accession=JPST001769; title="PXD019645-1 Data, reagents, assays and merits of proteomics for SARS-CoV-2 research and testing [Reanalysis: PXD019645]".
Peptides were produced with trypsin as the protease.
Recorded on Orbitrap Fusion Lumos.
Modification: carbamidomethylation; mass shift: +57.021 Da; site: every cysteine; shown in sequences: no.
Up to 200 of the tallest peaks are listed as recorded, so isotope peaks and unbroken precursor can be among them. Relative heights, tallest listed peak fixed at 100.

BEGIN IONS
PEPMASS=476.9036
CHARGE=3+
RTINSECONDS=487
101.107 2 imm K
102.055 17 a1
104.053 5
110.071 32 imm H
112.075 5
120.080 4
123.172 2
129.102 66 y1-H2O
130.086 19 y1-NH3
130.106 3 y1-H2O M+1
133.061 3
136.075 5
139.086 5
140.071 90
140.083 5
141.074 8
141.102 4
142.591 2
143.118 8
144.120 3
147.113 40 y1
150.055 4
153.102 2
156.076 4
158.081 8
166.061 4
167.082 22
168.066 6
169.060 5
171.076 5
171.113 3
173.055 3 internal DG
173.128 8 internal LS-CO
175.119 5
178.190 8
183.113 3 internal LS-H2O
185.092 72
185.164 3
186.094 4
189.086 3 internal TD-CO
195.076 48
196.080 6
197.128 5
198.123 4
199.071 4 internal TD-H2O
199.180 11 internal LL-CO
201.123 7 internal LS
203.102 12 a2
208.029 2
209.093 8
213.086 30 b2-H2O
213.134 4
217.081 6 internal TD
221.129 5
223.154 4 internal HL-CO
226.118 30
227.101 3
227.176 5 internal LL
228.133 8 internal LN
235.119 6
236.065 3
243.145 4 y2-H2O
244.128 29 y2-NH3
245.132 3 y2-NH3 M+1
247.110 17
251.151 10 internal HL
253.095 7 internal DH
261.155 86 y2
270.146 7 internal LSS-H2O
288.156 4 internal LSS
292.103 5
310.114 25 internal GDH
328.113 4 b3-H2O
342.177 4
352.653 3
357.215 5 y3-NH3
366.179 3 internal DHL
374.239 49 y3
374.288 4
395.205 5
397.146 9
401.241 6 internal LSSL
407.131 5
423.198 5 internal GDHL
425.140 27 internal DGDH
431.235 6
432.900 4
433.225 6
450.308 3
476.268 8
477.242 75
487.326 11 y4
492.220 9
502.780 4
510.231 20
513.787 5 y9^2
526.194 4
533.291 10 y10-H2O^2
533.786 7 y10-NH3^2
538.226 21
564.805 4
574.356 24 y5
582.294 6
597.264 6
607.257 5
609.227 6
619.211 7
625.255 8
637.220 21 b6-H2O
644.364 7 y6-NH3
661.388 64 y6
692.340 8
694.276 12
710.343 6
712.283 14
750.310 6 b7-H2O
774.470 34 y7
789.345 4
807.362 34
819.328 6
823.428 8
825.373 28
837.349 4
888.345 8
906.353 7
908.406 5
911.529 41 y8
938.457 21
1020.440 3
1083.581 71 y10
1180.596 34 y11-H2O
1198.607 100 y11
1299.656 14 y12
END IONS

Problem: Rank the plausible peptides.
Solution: ETDGDHLSSLLNK (confidence 99%)